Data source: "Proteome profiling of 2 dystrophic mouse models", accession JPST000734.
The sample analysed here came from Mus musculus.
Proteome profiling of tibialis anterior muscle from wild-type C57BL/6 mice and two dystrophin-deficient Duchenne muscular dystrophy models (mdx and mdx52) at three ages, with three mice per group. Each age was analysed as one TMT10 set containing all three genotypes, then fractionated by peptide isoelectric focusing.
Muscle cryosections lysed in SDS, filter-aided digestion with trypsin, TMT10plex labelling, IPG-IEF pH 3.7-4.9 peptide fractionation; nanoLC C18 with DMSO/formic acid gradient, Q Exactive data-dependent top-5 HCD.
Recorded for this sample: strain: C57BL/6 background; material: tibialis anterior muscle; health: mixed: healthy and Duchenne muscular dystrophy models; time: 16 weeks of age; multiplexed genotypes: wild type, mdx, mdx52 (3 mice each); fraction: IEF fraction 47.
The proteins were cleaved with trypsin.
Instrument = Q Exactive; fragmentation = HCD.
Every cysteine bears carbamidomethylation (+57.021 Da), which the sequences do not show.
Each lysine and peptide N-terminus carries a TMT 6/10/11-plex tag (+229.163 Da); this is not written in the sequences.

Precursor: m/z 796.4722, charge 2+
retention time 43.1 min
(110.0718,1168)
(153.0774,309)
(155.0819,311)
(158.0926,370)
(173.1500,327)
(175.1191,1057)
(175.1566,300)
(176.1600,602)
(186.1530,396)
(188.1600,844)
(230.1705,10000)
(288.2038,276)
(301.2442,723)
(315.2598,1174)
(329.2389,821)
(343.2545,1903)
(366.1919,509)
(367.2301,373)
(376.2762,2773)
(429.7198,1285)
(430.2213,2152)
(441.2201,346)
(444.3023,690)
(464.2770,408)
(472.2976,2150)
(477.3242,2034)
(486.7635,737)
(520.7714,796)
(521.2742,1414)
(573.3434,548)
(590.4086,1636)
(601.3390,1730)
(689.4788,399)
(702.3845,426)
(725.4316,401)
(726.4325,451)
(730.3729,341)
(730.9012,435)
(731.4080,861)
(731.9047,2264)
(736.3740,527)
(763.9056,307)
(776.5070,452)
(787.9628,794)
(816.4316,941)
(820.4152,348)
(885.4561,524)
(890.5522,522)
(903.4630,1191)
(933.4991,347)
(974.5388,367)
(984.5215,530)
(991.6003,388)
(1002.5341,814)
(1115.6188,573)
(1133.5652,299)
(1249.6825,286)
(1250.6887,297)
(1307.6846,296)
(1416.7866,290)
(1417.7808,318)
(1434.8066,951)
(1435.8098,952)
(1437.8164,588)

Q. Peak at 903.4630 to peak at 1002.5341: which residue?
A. It works out to 99.0711, which fits valine (V) (residue mass 99.0684).

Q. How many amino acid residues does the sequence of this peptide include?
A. A total of 10 residues.

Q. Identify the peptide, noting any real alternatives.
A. LEETNSVLTK
Certainty: confident
Close rivals: none found

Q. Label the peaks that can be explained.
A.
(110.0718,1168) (none)
(153.0774,309) (none)
(155.0819,311) (none)
(158.0926,370) (none)
(173.1500,327) (none)
(175.1191,1057) (none)
(175.1566,300) (none)
(176.1600,602) (none)
(186.1530,396) (none)
(188.1600,844) (none)
(230.1705,10000) (whole tag)
(288.2038,276) (none)
(301.2442,723) (none)
(315.2598,1174) (a1+)
(329.2389,821) (none)
(343.2545,1903) (b1+)
(366.1919,509) (none)
(367.2301,373) (none)
(376.2762,2773) (y1+)
(429.7198,1285) (none)
(430.2213,2152) (none)
(441.2201,346) (none)
(444.3023,690) (a2+)
(464.2770,408) (none)
(472.2976,2150) (b2+)
(477.3242,2034) (y2+)
(486.7635,737) (none)
(520.7714,796) (none)
(521.2742,1414) (none)
(573.3434,548) (a3+)
(590.4086,1636) (y3+)
(601.3390,1730) (b3+)
(689.4788,399) (y4+)
(702.3845,426) (b4+)
(725.4316,401) (none)
(726.4325,451) (none)
(730.3729,341) (none)
(730.9012,435) (none)
(731.4080,861) (none)
(731.9047,2264) (none)
(736.3740,527) (none)
(763.9056,307) (none)
(776.5070,452) (y5+)
(787.9628,794) (parent-NH3++)
(816.4316,941) (b5+)
(820.4152,348) (none)
(885.4561,524) (b6-H2O+)
(890.5522,522) (y6+)
(903.4630,1191) (b6+)
(933.4991,347) (none)
(974.5388,367) (a7+)
(984.5215,530) (b7-H2O+)
(991.6003,388) (y7+)
(1002.5341,814) (b7+)
(1115.6188,573) (b8+)
(1133.5652,299) (none)
(1249.6825,286) (y9+)
(1250.6887,297) (y9+ iso1)
(1307.6846,296) (none)
(1416.7866,290) (none)
(1417.7808,318) (none)
(1434.8066,951) (none)
(1435.8098,952) (none)
(1437.8164,588) (none)

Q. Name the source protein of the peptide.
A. Rho-associated protein kinase 1 (Rock1, P70335), residues 941 to 950.

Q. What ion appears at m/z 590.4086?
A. The peak at m/z 590.4086 is assigned to y3+, which represents the last 3 residues (LTK), charge 1+.

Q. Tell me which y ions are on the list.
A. y1, y2, y3, y4, y5, y6, y7 and y9.

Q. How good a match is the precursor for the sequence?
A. The expected m/z is 796.4690, making the error +4.0 ppm.